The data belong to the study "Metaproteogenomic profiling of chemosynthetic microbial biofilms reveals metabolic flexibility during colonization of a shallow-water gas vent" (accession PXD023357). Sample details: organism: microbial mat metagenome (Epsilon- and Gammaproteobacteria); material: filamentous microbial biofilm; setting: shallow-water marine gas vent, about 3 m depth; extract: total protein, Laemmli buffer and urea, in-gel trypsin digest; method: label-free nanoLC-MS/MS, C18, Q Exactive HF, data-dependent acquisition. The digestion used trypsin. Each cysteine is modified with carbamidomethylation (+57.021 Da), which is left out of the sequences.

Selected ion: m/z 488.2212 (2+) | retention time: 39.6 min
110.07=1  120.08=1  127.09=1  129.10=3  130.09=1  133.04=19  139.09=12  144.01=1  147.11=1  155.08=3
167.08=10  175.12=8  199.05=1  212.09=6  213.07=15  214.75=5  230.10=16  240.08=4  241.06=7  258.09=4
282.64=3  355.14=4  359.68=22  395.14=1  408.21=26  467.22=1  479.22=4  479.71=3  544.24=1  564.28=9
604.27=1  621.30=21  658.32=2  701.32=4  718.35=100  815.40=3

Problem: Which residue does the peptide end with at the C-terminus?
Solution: Arginine (R)

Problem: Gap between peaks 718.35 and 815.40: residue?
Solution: The separation is 97.05, consistent with proline (P) at residue mass 97.05.

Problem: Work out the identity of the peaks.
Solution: 175.12 y1 +R; 467.22 y3 +YE; 564.28 y4 +P; 282.64 y4^2; 621.30 y5 +G; 718.35 y6 +P; 359.68 y6^2; 815.40 y7 +P; 408.21 y7^2; 258.09 b2 +CP; 355.14 b3 +P; 604.27 y5-17; 701.32 y6-17; 240.08 b2-18; 133.04 a1; 230.10 a2; 479.22 parent-18^2; 479.71 parent-17^2; 127.09 internal PG-28; 155.08 internal PG; 544.24 internal PGPYE

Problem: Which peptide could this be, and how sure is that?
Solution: CPPGPYER (very strong)

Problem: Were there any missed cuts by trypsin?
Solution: No, none.